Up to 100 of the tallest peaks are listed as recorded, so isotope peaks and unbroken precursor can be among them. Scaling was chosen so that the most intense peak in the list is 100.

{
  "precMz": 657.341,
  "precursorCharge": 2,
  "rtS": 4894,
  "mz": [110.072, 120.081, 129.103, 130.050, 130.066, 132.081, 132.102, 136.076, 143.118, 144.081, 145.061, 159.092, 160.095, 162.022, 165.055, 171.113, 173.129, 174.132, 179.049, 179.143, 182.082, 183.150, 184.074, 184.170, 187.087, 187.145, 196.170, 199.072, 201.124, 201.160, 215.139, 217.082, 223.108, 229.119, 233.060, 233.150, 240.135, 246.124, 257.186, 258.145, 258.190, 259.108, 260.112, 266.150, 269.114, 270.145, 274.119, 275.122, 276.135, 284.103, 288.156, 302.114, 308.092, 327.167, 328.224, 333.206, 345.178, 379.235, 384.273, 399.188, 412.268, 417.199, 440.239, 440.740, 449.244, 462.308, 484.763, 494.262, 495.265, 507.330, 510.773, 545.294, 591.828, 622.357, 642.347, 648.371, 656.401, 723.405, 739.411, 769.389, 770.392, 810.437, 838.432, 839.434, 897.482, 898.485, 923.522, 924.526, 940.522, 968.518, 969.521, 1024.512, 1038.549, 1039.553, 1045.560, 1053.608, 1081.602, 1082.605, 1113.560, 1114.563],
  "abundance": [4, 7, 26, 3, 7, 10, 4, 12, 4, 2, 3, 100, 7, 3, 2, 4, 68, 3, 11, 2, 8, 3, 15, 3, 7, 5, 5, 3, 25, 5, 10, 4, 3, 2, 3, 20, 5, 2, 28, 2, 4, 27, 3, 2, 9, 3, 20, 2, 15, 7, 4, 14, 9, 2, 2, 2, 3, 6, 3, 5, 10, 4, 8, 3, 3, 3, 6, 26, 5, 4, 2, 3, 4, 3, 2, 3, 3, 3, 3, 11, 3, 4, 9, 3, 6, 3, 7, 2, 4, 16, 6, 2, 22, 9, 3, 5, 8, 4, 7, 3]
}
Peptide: SLSEKPPAIDWA (confidence 99%)
Modifications: none
Elemental formula: C60H92N14O19
Theoretical neutral mass: 1312.6663 Da
Explained intensity: 46%
Taxon: Mus musculus
Residues the ladder does not order: S1-L2, P7-A8, W11-A12
Peak labels: 159.092 imm W, 160.095 imm W M+1, 173.129 a2, 174.132 a2 M+1, 201.124 b2, 266.150 int(PPA), 270.145 b3-18, 276.135 y2, 288.156 b3, 327.167 int(SEK-18), 345.178 int(SEK), 379.235 int(PPAI), 399.188 b4-18, 417.199 b4, 440.239 y8-18^2, 440.740 y8-18^2 M+1, 449.244 y8^2, 494.262 int(PPAID), 495.265 int(PPAID) M+1, 510.773 b10-18^2, 545.294 b5, 642.347 b6, 769.389 y7, 770.392 y7 M+1, 810.437 b8, 897.482 y8, 898.485 y8 M+1, 923.522 b9, 924.526 b9 M+1, 1038.549 b10, 1039.553 b10 M+1, 1113.560 y10, 1114.563 y10 M+1

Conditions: Source organism: Mus musculus. Heat-stabilized tissue extracted with 0.5% acetic acid or 6 M urea, 10 kDa MWCO filtration, C8 StageTips, no reduction/alkylation; nano-LC C18 160 min gradient on Q Exactive/QE HF, top6 HCD DDA. Digestion protocol: none (no protease). The fragmentation method was HCD.